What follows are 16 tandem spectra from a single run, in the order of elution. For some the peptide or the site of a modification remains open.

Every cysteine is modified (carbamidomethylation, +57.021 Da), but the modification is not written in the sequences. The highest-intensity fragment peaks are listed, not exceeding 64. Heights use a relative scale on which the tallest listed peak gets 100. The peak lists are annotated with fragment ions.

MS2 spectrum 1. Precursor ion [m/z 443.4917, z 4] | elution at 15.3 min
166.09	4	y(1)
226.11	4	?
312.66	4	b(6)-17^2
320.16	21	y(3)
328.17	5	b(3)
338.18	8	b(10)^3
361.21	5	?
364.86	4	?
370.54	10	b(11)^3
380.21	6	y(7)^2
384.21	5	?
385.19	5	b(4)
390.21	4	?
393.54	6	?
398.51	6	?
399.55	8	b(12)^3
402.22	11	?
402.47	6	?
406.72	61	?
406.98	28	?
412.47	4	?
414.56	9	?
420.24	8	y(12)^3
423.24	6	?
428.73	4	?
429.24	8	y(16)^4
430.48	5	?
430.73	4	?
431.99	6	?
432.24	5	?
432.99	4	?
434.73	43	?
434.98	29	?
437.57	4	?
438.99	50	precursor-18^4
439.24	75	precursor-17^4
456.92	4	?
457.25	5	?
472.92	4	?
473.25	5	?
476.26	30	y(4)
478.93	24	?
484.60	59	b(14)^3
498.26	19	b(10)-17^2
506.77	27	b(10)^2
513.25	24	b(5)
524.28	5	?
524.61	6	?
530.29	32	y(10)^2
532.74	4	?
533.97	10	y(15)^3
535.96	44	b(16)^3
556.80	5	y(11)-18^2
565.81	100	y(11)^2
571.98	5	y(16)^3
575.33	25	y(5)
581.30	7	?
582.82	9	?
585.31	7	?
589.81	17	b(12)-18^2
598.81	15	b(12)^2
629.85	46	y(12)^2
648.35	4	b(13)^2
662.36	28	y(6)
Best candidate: GNRGQKARSGPSVRPGF [confident, 99%]

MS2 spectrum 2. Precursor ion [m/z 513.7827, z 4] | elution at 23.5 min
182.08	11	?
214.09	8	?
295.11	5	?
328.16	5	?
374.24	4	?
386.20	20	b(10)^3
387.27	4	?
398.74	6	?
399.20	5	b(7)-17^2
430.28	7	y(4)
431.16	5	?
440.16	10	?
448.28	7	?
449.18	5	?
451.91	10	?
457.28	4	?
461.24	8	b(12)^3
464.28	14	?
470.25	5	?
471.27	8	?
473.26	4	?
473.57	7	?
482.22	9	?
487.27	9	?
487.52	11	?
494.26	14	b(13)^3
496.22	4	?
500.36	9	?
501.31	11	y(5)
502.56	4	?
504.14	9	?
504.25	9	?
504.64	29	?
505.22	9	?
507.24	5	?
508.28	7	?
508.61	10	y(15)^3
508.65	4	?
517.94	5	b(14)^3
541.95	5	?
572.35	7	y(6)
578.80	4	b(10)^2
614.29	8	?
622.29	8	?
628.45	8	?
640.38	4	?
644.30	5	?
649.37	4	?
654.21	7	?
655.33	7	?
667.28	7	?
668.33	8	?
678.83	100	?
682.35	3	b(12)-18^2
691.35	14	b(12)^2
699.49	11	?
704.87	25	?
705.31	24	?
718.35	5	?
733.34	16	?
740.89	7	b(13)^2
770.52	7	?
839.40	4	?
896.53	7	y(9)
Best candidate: KRM(+15.99)PEGVRADPQVAAAARL [fairly confident, 90%]

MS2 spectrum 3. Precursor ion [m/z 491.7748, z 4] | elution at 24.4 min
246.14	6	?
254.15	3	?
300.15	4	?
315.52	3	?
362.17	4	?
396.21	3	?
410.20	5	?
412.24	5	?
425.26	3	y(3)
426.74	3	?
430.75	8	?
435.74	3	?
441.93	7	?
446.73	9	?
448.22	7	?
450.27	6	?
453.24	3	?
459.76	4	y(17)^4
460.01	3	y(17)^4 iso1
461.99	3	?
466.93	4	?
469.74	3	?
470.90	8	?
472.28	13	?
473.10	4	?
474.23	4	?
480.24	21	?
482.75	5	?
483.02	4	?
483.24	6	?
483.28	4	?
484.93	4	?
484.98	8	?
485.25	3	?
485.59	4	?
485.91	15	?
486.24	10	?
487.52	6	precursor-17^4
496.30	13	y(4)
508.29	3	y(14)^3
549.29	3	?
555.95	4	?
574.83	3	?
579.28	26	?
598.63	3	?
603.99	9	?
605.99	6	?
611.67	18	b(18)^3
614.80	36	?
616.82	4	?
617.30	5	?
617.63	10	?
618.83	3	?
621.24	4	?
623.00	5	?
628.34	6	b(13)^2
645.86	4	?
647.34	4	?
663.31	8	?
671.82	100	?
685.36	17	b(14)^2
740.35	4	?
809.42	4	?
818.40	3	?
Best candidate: GAANKGVVTRETANVARHL [fairly confident, 90%]

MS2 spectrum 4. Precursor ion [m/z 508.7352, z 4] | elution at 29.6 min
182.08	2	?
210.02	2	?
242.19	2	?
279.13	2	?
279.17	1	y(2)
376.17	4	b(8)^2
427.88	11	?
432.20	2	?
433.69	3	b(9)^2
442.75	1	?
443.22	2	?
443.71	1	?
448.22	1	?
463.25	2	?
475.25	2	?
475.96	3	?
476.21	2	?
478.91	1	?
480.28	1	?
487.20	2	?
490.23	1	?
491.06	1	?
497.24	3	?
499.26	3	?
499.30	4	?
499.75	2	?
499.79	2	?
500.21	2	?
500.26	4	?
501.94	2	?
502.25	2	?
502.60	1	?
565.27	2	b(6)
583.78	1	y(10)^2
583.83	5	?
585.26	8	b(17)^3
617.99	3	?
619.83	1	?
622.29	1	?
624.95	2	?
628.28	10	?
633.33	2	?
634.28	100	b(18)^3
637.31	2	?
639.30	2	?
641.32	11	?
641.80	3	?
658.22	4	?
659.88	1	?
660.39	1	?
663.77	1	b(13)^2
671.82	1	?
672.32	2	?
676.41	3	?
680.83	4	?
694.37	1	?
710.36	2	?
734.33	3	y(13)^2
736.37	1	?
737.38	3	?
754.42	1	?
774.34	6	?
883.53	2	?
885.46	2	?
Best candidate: AVHGAEGEDGCKDAREAFL [fairly confident, 90%]

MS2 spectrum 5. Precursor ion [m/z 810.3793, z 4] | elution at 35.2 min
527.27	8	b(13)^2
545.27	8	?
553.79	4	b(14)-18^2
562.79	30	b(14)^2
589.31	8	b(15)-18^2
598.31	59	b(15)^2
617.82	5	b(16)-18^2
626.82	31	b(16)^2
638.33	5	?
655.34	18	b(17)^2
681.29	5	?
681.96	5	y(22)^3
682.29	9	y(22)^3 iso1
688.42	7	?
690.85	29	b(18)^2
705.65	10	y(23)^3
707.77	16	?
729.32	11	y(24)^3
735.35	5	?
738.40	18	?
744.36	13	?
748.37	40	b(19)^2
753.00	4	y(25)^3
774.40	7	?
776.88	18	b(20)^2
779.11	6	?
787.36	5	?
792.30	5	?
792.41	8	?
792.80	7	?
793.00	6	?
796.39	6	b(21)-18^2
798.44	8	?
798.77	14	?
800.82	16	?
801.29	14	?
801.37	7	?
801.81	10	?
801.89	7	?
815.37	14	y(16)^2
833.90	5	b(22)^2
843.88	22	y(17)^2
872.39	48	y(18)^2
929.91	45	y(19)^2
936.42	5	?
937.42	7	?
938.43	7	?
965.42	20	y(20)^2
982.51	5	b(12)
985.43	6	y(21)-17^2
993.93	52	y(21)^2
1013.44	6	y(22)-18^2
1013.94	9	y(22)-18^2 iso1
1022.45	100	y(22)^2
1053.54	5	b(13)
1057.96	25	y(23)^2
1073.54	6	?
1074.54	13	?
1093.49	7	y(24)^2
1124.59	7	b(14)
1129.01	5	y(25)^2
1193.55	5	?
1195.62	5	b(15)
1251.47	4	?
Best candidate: GALVDRAGGGGAAAAGGADGGGDDAGGGAATNPERRW [fairly confident, 90%]

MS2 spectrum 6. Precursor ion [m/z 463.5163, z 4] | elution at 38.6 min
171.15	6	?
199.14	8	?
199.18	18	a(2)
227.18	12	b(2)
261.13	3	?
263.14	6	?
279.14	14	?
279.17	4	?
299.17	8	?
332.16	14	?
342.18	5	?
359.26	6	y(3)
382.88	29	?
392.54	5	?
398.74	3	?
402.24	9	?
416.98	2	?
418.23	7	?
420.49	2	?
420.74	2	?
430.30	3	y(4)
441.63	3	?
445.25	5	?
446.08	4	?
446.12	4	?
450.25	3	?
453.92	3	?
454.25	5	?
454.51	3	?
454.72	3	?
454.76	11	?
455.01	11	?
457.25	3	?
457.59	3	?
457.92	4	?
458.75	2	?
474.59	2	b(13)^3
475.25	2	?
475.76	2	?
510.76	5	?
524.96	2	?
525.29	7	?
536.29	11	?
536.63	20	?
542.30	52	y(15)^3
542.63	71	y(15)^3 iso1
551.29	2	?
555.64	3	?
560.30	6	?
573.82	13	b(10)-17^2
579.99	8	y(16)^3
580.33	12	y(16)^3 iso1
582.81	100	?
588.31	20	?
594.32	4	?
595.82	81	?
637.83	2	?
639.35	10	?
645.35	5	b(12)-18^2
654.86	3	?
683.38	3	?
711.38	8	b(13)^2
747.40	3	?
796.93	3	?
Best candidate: LITNVRIHDTGSNAVKL [fairly confident, 90%]

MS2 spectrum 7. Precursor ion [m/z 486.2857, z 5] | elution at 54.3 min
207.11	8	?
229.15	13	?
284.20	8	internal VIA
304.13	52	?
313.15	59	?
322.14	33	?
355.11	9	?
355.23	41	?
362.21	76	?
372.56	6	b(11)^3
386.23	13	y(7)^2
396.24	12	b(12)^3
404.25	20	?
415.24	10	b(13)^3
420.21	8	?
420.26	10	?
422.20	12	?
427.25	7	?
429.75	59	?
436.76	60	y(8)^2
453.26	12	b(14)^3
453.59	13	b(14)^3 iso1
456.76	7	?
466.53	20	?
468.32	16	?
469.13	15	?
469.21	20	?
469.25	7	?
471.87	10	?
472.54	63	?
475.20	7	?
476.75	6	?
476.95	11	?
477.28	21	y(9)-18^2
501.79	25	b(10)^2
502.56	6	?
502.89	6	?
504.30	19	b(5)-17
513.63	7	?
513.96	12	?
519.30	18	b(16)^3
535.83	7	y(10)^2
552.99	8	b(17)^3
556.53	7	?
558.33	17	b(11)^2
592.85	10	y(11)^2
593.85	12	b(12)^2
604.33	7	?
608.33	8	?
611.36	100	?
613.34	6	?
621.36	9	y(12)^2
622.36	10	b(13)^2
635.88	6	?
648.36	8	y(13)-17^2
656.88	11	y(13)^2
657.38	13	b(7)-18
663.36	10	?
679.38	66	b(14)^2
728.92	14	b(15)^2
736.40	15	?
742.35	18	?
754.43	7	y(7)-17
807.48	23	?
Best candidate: IKAAHPGLDVIAGNVVTGAQARRL [fairly confident, 90%]

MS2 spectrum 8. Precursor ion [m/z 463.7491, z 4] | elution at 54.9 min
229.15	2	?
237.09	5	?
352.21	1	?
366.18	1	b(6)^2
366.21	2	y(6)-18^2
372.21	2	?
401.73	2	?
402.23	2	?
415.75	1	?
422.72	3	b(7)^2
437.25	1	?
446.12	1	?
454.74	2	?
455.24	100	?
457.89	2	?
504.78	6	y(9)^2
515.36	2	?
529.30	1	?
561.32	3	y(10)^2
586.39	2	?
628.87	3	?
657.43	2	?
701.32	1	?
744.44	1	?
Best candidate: RM(+15.99)ALDQISATAKEVRF [tentative, 60%]; else LDTPWPKAVLRLPGCE [doubtful, 10%]; else something else [doubtful, 30%]

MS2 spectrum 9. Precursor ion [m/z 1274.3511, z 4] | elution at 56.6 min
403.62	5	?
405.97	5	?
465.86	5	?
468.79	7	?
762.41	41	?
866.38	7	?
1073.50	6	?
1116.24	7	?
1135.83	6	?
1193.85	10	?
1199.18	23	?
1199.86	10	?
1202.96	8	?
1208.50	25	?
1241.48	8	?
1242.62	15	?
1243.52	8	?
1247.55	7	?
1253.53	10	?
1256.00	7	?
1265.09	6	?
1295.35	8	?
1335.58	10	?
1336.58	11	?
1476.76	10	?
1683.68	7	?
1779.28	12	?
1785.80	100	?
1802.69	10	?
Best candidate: unidentified

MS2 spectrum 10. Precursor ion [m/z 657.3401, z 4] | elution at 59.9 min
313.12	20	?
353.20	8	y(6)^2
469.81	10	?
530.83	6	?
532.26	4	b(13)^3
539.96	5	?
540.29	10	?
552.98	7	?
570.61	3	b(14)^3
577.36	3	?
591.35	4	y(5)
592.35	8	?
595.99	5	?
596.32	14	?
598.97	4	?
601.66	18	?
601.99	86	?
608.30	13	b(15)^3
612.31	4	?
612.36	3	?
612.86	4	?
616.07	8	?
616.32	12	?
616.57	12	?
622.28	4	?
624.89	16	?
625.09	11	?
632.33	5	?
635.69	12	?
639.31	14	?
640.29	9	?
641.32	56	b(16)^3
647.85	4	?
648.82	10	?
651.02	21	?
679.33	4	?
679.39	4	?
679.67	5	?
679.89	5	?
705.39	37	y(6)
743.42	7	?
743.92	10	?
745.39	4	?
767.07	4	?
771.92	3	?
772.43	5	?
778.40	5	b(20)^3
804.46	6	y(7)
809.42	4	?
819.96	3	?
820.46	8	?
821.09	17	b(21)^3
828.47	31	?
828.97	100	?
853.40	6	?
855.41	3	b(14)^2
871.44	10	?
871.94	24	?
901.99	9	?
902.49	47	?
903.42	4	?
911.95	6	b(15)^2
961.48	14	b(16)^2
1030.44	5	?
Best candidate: ITKKKVEEDDNFM(+15.99)DLVNPVTKF [fairly confident, 90%]

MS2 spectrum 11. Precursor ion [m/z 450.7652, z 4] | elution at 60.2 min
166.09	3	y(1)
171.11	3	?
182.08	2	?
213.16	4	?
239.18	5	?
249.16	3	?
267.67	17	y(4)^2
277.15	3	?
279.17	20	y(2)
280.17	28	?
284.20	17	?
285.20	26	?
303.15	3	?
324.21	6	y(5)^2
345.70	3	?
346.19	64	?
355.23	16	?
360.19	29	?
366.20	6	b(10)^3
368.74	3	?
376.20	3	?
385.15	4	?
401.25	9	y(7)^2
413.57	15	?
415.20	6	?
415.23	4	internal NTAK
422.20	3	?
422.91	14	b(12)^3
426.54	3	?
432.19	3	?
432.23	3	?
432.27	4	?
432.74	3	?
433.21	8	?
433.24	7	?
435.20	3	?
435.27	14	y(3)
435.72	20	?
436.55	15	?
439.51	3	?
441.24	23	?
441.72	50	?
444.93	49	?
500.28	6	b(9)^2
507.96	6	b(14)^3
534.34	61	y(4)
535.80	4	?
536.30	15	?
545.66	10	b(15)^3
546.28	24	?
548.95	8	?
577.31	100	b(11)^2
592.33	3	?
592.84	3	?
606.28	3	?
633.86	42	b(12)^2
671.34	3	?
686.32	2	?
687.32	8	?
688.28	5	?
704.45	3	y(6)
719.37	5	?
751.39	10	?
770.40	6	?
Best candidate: INTAKKDEVPGIVRLF [fairly confident, 85%]; else something else [doubtful, 15%]

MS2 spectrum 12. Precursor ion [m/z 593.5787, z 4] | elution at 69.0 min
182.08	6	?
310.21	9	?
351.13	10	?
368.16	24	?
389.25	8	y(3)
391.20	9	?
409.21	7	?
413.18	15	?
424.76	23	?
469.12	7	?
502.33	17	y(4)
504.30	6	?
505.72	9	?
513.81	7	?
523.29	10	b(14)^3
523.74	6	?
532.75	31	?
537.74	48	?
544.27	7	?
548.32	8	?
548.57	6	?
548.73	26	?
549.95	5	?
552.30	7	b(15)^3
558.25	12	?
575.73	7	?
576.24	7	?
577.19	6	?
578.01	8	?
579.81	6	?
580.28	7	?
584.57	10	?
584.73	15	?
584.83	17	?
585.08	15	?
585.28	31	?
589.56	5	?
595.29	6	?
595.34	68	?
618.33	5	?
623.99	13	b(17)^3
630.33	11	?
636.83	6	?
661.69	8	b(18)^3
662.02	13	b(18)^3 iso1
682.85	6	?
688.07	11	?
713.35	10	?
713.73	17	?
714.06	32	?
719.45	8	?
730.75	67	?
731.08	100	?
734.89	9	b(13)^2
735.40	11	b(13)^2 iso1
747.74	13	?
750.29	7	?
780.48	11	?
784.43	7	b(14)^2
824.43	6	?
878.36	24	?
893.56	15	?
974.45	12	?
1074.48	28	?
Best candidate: KREEEILTAQAAQVSSQIRTL [fairly confident, 90%]

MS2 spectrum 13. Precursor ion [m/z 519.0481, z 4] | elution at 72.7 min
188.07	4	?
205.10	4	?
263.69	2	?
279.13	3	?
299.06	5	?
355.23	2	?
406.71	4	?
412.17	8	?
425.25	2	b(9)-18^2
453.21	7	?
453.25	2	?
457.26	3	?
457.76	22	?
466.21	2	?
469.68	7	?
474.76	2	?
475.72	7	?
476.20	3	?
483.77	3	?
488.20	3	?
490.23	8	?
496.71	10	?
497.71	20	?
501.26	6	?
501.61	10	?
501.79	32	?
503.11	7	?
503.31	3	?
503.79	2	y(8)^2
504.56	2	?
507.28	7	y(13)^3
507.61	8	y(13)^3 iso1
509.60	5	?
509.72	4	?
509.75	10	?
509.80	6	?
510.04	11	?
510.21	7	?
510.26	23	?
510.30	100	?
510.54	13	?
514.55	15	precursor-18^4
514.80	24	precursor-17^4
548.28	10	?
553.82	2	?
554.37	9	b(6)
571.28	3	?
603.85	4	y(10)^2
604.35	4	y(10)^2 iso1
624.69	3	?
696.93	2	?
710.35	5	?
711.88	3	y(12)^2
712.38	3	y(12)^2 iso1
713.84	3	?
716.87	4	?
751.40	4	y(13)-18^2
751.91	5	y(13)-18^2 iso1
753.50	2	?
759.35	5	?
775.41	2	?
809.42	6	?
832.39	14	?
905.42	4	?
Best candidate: LAKGALPSETVENLLRKAY [fairly confident, 90%]

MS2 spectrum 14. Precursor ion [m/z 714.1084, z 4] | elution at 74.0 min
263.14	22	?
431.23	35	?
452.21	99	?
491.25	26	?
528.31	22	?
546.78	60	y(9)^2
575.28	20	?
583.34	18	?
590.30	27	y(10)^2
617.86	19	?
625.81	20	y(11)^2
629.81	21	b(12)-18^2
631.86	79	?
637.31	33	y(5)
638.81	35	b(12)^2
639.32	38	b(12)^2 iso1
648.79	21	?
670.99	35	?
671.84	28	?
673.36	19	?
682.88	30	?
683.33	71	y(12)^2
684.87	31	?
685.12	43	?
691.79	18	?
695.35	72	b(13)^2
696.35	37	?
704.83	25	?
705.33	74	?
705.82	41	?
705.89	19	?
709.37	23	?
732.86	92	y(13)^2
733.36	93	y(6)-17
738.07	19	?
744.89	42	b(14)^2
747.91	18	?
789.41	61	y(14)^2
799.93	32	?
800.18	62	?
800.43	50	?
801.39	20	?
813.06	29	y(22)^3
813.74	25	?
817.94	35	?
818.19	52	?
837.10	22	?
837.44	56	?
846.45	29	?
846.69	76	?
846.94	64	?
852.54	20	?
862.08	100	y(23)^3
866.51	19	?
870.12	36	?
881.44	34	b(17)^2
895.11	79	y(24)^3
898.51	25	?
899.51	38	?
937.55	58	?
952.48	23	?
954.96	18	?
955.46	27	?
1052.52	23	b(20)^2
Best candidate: GIVFDTDVDRSAIVDASGREINSNRF [fairly confident, 90%]

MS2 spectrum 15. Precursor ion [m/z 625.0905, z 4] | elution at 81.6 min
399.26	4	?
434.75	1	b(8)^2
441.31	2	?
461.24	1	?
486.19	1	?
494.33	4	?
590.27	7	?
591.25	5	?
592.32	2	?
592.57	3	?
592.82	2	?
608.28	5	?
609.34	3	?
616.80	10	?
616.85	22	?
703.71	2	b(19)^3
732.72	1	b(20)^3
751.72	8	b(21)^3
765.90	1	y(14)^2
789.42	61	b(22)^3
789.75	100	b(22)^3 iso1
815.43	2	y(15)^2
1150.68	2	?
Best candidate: LAREDALVVDVRSEAQRAESGIL [fairly confident, 90%]

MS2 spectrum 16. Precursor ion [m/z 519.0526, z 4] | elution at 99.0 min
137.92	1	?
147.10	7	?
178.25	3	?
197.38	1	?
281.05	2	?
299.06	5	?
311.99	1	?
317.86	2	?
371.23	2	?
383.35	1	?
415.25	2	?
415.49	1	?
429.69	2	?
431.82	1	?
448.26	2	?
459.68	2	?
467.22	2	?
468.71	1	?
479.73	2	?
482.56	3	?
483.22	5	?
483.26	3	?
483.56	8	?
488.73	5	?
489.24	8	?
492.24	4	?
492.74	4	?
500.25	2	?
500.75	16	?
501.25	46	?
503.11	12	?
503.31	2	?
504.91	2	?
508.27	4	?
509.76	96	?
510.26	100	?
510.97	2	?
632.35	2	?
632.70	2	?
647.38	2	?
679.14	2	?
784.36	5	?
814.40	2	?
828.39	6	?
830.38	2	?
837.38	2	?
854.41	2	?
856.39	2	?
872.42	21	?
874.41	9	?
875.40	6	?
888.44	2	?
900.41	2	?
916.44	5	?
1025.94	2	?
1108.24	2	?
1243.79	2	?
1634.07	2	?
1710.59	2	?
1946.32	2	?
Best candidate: unidentified

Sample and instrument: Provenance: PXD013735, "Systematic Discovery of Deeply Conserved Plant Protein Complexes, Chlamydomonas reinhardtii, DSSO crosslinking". The biological material was derived from Chlamydomonas reinhardtii. Co-fractionation and crosslinking mass spectrometry to discover conserved protein complexes in Chlamydomonas reinhardtii. A native cell extract was separated by size exclusion chromatography. Each fraction was crosslinked with DSSO and digested with trypsin or chymotrypsin, and each digest was run twice. Experimental condition: run type: fraction series; strain: UTEX 90; material: whole-cell native extract; treatment: DSSO crosslinking (0.5 mM, 1 hour); extract: size exclusion chromatography fraction of native extract; fraction: SEC fraction 13. Proteolysis was carried out with chymotrypsin. MS/MS on Orbitrap Fusion Lumos, fragmentation by CID.